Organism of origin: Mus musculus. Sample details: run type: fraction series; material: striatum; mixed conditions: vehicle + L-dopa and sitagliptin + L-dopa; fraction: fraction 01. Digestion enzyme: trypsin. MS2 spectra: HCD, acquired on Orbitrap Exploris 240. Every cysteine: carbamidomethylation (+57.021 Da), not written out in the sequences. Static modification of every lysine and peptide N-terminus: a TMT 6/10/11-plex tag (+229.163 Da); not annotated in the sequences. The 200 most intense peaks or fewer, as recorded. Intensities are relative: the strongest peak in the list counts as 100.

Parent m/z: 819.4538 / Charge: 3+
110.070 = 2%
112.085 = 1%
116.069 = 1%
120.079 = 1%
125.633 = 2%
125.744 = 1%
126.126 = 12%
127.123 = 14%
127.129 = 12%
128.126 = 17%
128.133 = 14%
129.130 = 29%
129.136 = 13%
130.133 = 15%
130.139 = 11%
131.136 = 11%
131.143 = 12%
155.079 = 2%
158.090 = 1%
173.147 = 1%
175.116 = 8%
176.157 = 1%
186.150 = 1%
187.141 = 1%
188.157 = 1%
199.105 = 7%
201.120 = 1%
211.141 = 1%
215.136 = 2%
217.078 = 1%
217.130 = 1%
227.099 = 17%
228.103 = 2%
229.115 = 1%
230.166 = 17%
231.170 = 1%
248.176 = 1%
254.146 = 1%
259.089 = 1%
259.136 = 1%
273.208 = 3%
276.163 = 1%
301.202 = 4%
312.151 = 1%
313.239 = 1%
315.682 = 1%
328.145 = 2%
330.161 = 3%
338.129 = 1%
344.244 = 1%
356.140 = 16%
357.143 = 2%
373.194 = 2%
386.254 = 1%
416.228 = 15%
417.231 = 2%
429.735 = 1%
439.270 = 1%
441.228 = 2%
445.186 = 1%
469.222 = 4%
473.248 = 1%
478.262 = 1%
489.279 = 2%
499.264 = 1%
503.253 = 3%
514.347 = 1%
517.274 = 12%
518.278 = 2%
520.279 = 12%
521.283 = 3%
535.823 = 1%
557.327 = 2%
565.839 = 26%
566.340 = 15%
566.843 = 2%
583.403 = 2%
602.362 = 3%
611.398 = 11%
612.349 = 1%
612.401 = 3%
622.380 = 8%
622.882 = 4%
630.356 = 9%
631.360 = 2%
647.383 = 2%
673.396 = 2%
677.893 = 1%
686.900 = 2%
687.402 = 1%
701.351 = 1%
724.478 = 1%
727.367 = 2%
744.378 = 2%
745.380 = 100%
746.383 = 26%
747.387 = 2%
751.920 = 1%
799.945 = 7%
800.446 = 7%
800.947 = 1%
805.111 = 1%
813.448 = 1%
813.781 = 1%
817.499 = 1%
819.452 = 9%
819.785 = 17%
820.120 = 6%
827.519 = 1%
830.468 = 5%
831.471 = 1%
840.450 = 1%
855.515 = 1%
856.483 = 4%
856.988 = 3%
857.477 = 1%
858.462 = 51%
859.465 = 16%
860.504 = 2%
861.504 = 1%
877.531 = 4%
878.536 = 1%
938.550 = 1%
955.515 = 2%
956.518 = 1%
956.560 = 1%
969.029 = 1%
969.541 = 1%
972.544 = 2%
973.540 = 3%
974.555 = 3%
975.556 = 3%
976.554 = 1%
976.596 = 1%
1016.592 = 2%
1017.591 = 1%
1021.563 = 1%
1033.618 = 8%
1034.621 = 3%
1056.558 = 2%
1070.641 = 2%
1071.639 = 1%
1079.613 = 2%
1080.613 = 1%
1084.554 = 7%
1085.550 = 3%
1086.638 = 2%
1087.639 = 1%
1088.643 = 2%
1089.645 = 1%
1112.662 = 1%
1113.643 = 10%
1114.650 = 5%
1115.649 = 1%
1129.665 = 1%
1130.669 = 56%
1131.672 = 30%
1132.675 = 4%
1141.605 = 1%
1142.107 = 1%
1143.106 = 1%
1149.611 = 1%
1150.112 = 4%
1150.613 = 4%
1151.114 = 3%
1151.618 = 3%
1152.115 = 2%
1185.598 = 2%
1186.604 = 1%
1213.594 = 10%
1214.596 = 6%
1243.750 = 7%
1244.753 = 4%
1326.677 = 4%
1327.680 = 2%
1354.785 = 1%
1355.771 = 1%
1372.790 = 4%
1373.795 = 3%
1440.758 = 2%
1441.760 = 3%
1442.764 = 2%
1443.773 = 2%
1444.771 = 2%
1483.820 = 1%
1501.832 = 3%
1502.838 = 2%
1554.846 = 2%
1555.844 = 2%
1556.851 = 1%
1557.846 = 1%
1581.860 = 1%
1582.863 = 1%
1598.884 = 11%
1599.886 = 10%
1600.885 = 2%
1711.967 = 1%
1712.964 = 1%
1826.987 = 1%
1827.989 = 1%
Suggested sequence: ADTLDLPEELPGVKPFTR
Probability: 99%
PTMs: only the fixed ones; Precursor mass error: -13.5 ppm; Protein match: Methylmalonyl-CoA mutase, mitochondrial (Mmut, P16332); Organism: Mus musculus; Observed mass: 2455.340 Da; Residues whose order the peaks leave open: P15-F16
Identified fragments: 745.380 b5, 1130.669 y8, 858.462 b6, 1131.672 y8 isotope, 129.130 reporter, 565.839 y8^2, 746.383 b5 isotope, 128.126 reporter, 230.166 whole tag, 819.785 precursor^3 isotope, 227.099 internal PE, 859.465 b6 isotope, 356.140 internal PEE, 566.340 y8^2 isotope, 130.133 reporter, 416.228 b2, 127.123 reporter, 128.133 reporter, 129.136 reporter, 126.126 reporter, 520.279 y4, 131.143 reporter, 127.129 reporter, 517.274 b3, 611.398 internal PGVK, 131.136 reporter, 1598.884 y12, 130.139 reporter, 1113.643 y8-NH3, 1213.594 b9, 1599.886 y12 isotope, 819.452 precursor^3, 630.356 b4, 622.380 y9^2, 1033.618 y7, 175.116 y1, 799.945 y12^2, 199.105 internal PE-CO, 800.446 y12^2 isotope, 1084.554 b8, 1243.750 y9, 820.120 precursor^3 2nd isotope, 1214.596 b9 isotope, 1114.650 y8-NH3 isotope, 830.468 a6, 622.882 y9^2 isotope, 856.483 y13^2, 469.222 internal LPEE, 1244.753 y9 isotope, 301.202 b1, 1132.675 y8 2nd isotope, 877.531 y5, 1372.790 y10, 1326.677 b10, 1501.832 y11, 1034.621 y7 isotope, 1373.795 y10 isotope, 1085.550 b8 isotope, 602.362 a4, 856.988 y13^2 isotope, 273.208 a1, 521.283 y4 isotope, 503.253 y4-NH3, 612.401 internal PGVK isotope, 330.161 internal DTL, 747.387 b5 2nd isotope, 860.504 y5-NH3, 557.327 y8-NH3^2, 1185.598 a9, 631.360 b4 isotope, 566.843 y8^2 2nd isotope, 155.079 internal PG, 357.143 internal PEE isotope, 1502.838 y11 isotope, 955.515 b7, 518.278 b3 isotope, 1600.885 y12 2nd isotope, 1327.680 b10 isotope, 489.279 a3, 215.136 internal TL, 686.900 y10^2, 1056.558 a8, 727.367 b5-H2O, 417.231 b2 isotope, 228.103 internal PE isotope, 1016.592 y7-NH3, 445.186 internal DTLD, 276.163 y2, 1581.860 y12-NH3, 514.347 internal GVK, 800.947 y12^2 2nd isotope, 1112.662 y8-H2O, 878.536 y5 isotope, 687.402 y10^2 isotope, 112.085 imm R-NH3, 1711.967 y13, 1826.987 y14, 831.471 a6 isotope, 840.450 b6-H2O, 259.136 y2-NH3, 855.515 internal PGVKPF, 976.596 y6, 1827.989 y14 isotope, 499.264 b3-H2O, 1115.649 y8-NH3 2nd isotope, 211.141 internal LP, 439.270 y5^2, 612.349 b4-H2O, 312.151 internal DTL-H2O, 187.141 internal TL-CO, 969.029 b14^2, 217.078 internal DT, 259.089 internal EE, 120.079 imm F, 231.170 whole tag isotope, 338.129 internal PEE-H2O, 677.893 y10-H2O^2, 1017.591 y7-NH3 isotope, 861.504 y5-NH3 isotope, 1186.604 a9 isotope, 1712.964 y13 isotope, 158.090 y1-NH3, 813.781 precursor-H2O^3 isotope, 1582.863 y12-NH3 isotope, 229.115 internal LD, 1354.785 y10-H2O, 201.120 internal LD-CO, 956.518 b7 isotope, 1483.820 y11-H2O, 813.448 precursor-H2O^3, 254.146 internal PGV, 1355.771 y10-NH3